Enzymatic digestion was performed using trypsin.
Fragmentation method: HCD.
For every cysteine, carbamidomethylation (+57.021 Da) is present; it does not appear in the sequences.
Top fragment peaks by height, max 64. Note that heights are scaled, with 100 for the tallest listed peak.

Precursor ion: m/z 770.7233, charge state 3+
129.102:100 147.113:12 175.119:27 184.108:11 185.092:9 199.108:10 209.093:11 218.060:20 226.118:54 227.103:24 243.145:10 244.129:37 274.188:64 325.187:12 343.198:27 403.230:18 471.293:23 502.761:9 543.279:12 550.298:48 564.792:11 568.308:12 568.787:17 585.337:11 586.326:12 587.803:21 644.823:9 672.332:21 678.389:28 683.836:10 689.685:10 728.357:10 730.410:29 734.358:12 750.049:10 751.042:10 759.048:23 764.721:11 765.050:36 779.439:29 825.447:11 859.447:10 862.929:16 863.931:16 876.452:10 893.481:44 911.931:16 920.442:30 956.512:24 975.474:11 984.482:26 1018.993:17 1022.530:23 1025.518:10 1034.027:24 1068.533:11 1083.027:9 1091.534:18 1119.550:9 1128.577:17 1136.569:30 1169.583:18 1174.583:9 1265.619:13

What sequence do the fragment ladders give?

Given a precursor m/z of 770.7233 and a charge of 3+, the neutral mass equals 2309.148 Da.

y ladder, read from the C-terminal end, beginning with water plus a proton (19.018):
y1 175.119: +156.101 = R
y2 274.188: +99.069 = V
y3 403.230: +129.042 = E
y4 550.298: +147.068 = F
y5 678.389: +128.091 = K
y6 779.439: +101.050 = T
y7 893.481: +114.042 = N
y8 1022.530: +129.049 = E
y9 1136.569: +114.039 = N
y10 1265.619: +129.050 = E
Going from the last y ion to the whole peptide (MH+): 1044.54 = residues not identified by this step

From the N-terminus, the b series, with one proton (1.007) as its origin:
b2 244.129: +243.122 = a gap consistent with D + K, or R + S
b3 343.198: +99.069 = V
b4 471.293: +128.095 = K
b5 586.326: +115.033 = D
b ion 1174.583: +588.257 = residues not identified by this step

The complement of y 1265.619 lies 459.22 from b 586.326: residues not identified by this step

Putting the steps together: (243.122 Da)VKD(459.22 Da)ENENTKFEVR. This is not a full sequence.

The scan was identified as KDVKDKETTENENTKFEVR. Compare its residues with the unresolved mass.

243.122: KD, 243.122 by calculation
459.22: KETT, 459.233 by calculation
Its calculated mass is 2309.150 Da, and the precursor gives 2309.148.

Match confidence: almost certain
Peak annotations: 274.19 = y2; 226.12 = b2-H2O; 550.30 = y4; 893.48 = y7; 244.13 = b2; 765.05 = precursor-NH3^3; 1136.57 = y9; 920.44 = y15^2; 779.44 = y6; 678.39 = y5; 343.20 = b3; 175.12 = y1; 984.48 = y16^2; 1034.03 = y17^2; 227.10 = b2-NH3; 1022.53 = y8; 471.29 = b4; 587.80 = b10^2; 1091.53 = y18^2; 403.23 = y3; 568.79 = y9^2; 1018.99 = b17^2; 911.93 = y15-NH3^2; 862.93 = y14^2; 1265.62 = y10; 325.19 = b3-H2O; 734.36 = y12^2; 568.31 = b5-H2O; 586.33 = b5; 975.47 = y16-H2O^2; 1068.53 = b18^2; 764.72 = precursor-H2O^3; 825.45 = b7-H2O; 689.69 = y17^3; 876.45 = y7-NH3; 1025.52 = y17-NH3^2; 683.84 = y11^2; 1083.03 = y18-NH3^2; 1119.55 = y9-NH3; 502.76 = y8-H2O^2; 1174.58 = b10; 644.82 = b11^2